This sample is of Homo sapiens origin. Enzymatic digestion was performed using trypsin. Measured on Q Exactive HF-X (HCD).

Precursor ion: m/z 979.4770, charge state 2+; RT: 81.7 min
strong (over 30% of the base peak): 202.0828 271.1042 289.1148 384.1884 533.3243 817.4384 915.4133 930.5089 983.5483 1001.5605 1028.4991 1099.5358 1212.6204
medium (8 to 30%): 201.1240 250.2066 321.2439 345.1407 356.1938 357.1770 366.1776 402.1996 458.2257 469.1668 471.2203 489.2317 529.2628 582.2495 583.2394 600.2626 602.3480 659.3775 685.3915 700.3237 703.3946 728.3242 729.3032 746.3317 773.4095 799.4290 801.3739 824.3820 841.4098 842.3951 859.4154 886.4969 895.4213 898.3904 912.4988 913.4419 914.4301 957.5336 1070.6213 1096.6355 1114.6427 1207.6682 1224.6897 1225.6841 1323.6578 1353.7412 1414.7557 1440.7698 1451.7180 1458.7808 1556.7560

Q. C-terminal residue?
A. Lysine (K)

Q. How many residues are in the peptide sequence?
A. Residues: 18.

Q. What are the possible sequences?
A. SNSLSEQLAINTS[Phospho]PDAVK[Label:2H(4)]
Estimated probability: 99%
Close rivals: n/a

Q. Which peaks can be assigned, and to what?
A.
y2	250.2066
y3	321.2439
y5	533.3243
y6	700.3237
y7	801.3739
y8	915.4133
y9	1028.4991
y10	1099.5358
y11	1212.6204
y14	1556.7560
b2	202.0828
b3	289.1148
b4	402.1996
b5	489.2317
b7	746.3317
b8	859.4154
y6-H3PO4	602.3480
y7-H3PO4	703.3946
y8-H3PO4	817.4384
y8-NH3	898.3904
y10-H3PO4	1001.5605
y11-H3PO4	1114.6427
y12-NH3	1323.6578
y13-H2O	1451.7180
y14-H3PO4	1458.7808
b3-H2O	271.1042
b4-H2O	384.1884
b5-H2O	471.2203
b6-H2O	600.2626
b7-H2O	728.3242
b7-NH3	729.3032
b8-H2O	841.4098
b8-NH3	842.3951
int. SL	201.1240
int. SEQ	345.1407
int. LSEQ	458.2257

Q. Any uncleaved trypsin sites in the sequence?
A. Missed sites: 0.

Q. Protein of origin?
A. FK506-binding protein 15 (FKBP15, Q5T1M5), residues 344 to 361.

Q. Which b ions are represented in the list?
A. b2, b3, b4, b5, b7 and b8.